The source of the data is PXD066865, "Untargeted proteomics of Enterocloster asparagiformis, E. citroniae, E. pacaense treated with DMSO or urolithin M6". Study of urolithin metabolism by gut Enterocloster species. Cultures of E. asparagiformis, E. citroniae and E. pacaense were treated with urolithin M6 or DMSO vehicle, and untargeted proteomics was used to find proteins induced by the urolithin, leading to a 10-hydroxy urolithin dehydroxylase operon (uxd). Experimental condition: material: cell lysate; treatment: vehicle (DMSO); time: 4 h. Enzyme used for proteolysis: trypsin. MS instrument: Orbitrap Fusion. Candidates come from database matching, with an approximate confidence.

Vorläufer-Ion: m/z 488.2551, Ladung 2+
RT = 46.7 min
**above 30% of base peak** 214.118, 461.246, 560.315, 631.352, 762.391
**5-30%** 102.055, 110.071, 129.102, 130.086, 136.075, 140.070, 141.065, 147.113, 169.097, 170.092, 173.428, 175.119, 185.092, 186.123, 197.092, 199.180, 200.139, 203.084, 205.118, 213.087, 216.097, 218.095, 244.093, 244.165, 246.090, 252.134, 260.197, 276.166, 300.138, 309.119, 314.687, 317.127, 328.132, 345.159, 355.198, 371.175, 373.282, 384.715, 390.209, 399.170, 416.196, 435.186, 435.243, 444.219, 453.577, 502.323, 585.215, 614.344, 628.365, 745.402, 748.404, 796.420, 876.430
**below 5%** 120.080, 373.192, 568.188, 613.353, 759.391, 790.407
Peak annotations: {"y_1": 175.119, "y_2": 276.166, "y_3": 390.209, "y_4": 461.246, "y_5": 560.315, "y_6": 631.352, "y_7": 762.391, "y_8": 876.430, "b_2": 214.118, "b_3": 345.159, "b_4": 416.196, "y_4-NH3": 444.219, "b_2-NH3": 197.092, "b_3-NH3": 328.132, "b_4-NH3": 399.170, "a_2": 186.123, "internal MA": 203.084, "internal NT": 216.097, "internal NM-CO": 218.095, "internal NM": 246.090, "internal NMA": 317.127, "internal MAVA": 373.192}
First choice: VNMAVANTR [0.99]
Calculated monoisotopic mass: 974.4967 Da | Mass error: -1.1 ppm | Explained intensity: 62% | Bonds covered: 8 of 8 | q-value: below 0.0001 | Protein's organism: [Clostridium] asparagiforme | Precursor neutral mass: 974.496 Da